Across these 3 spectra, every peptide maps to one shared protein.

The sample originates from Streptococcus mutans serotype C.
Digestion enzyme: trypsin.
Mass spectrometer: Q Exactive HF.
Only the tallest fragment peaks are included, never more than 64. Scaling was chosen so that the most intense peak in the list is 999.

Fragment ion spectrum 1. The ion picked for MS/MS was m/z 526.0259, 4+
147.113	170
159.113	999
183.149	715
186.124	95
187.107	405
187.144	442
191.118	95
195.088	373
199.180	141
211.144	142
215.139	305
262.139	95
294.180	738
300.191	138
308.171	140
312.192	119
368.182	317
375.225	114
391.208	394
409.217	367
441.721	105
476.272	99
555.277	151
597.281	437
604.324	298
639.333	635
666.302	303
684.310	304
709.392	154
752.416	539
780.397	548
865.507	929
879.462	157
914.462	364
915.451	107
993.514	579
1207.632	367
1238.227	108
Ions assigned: y1+ (147.113), int(PI-CO) (183.149), int(LT-CO) (187.144), b2+ (195.088), int(PI) (211.144), int(LT) (215.139), y2+ (294.180), b3+ (308.171), int(PIT) (312.192), b4-H2O+ (391.208), b4+ (409.217), b6+ (597.281), y10++ (604.324), b7-H2O+ (666.302), b7+ (684.310), y12++ (709.392), y6+ (780.397), y7+ (879.462), y8+ (993.514), y10+ (1207.632)
Possible peptides:
1. HGLTMGSPITLNVTNRDFK	very high
Likely interfering peptide: SVLLYTLDK/2 at m/z 526.31, with b2+ (187.107), y2+ (262.139), b3+ (300.191), y3+ (375.225), y4+ (476.272), y5+ (639.333), y6+ (752.416)

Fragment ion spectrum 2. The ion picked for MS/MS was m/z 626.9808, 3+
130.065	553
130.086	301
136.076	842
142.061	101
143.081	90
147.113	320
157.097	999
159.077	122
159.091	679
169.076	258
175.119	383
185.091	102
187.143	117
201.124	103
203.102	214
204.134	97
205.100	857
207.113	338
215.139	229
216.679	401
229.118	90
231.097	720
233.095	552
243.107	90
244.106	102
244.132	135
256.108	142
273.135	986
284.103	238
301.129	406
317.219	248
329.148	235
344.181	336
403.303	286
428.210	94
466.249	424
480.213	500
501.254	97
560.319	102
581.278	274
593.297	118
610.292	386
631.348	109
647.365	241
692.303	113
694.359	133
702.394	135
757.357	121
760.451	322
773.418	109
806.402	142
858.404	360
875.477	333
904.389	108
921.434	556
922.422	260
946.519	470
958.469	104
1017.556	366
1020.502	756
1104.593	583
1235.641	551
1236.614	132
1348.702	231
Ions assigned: y1-NH3+ (130.086), y1+ (147.113), W immonium (159.091), a2+ (273.135), b2-NH3+ (284.103), b2+ (301.129), int(TEI) (344.181), y3+ (403.303), y5+ (647.365), y6+ (760.451), b15-NH3++ (858.404), y7+ (875.477), y8+ (946.519), y9+ (1017.556), y10+ (1104.593), y11+ (1235.641), y12+ (1348.702)
Possible peptides:
1. NWTEIMSAADIEDKKK	very high

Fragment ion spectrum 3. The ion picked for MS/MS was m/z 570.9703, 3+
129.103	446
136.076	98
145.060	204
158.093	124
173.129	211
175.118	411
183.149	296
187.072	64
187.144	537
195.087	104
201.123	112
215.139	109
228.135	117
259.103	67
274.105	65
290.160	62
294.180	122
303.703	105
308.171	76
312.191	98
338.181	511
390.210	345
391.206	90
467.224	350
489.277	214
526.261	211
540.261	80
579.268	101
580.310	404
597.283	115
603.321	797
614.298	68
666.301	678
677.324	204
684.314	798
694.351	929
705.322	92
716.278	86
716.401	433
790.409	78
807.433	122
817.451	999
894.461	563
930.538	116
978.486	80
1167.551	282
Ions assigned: y1-NH3+ (158.093), int(VT-CO) (173.129), y1+ (175.118), int(LT-CO) (187.144), b2+ (195.087), int(VT) (201.123), int(LT) (215.139), int(LN) (228.135), b3-H2O+ (290.160), int(PIT-H2O) (294.180), b3+ (308.171), int(PIT) (312.191), y3+ (390.210), b4-H2O+ (391.206), y4+ (489.277), b5+ (540.261), b6-H2O+ (579.268), b6+ (597.283), y5+ (603.321), b7-H2O+ (666.301), b7+ (684.314), y6+ (716.401), y7+ (817.451), b9+ (894.461), y8+ (930.538)
Possible peptides:
1. HGLTMGSPITLNVTNR	very high
Likely interfering peptide: GSNATISGESLNLEYR/3 at m/z 570.95, with b2+ (145.060), b3+ (259.103), y2+ (338.181), y3+ (467.224), y4+ (580.310), y5+ (694.351), y6+ (807.433)

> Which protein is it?
Chorismate synthase (aroC, Q8DUW1).

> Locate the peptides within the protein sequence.
HGLTMGSPITLNVTNR (64-79), HGLTMGSPITLNVTNRDFK (64-82), NWTEIMSAADIEDKKK (83-98).

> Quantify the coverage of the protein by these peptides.
Residue count: 35 covered of 388 total (9%).